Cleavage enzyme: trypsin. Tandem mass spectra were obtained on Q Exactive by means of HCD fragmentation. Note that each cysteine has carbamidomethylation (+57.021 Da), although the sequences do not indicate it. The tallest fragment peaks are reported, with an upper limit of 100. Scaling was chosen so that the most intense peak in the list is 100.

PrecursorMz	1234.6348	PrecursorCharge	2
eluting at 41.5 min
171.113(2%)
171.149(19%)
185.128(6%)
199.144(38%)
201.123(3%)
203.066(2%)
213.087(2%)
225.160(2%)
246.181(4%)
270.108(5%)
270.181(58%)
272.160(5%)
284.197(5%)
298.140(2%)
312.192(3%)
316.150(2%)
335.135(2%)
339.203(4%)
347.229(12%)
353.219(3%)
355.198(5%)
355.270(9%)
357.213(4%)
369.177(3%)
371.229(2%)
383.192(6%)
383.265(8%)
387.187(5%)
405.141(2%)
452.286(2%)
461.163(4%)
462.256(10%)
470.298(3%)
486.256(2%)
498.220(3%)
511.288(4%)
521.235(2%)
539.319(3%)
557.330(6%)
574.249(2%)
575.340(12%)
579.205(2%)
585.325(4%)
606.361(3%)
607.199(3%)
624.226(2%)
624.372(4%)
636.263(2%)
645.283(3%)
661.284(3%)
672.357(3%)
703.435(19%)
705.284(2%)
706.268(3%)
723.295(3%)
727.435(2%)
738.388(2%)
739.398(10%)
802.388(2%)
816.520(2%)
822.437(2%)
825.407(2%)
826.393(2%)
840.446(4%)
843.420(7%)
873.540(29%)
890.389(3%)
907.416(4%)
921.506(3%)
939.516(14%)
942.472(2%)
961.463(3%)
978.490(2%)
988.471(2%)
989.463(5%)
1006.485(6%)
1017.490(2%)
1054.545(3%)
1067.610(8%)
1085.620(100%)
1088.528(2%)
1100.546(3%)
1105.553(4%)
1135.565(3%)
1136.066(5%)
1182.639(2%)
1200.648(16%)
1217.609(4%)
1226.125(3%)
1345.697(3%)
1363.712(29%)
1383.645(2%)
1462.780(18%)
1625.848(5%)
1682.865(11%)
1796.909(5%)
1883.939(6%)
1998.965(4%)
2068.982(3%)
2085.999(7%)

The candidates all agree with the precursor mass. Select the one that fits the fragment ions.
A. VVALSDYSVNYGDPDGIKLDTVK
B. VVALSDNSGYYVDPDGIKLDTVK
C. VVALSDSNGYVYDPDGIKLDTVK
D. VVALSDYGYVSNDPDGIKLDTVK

Option C. b and y ions that find a matching peak: 20 for A, 25 for B, 29 for C and 20 for D.

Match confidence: 99%
Peak identities: 171.113 = VA internal, 171.149 = a(2), 185.128 = AL internal, 199.144 = b(2), 201.123 = LS internal, 203.066 = SD internal, 213.087 = DP internal, 246.181 = y(2), 270.108 = PDG internal, 270.181 = b(3), 272.160 = ALS internal, 284.197 = VAL internal, 298.140 = LSD-H2O internal, 316.150 = LSD internal, 335.135 = NGY internal, 347.229 = y(3), 355.270 = a(4), 357.213 = KLD internal, 371.229 = VALS internal, 383.192 = PDGI internal, 383.265 = b(4), 387.187 = ALSD internal, 452.286 = b(5)-H2O, 462.256 = y(4), 470.298 = b(5), 511.288 = PDGIK internal, 557.330 = y(5)-H2O, 575.340 = y(5), 585.325 = b(6), 624.372 = PDGIKL internal, 672.357 = b(7), 703.435 = y(6), 816.520 = y(7), 825.407 = b(9)-H2O, 826.393 = b(9)-NH3, 843.420 = b(9), 873.540 = y(8), 942.472 = y(17)++, 978.490 = a(10), 988.471 = b(10)-H2O, 989.463 = b(10)-NH3, 1006.485 = b(10), 1067.610 = y(10)-H2O, 1085.620 = y(10), 1088.528 = b(11)-NH3, 1105.553 = b(11), 1135.565 = y(21)++, 1136.066 = y(21)++ M+1, 1182.639 = y(11)-H2O, 1200.648 = y(11), 1226.125 = parent-NH3++, 1345.697 = y(12)-H2O, 1363.712 = y(12), 1383.645 = b(13), 1462.780 = y(13), 1625.848 = y(14), 1682.865 = y(15), 1796.909 = y(16), 1883.939 = y(17), 1998.965 = y(18), 2068.982 = y(19)-NH3, 2085.999 = y(19)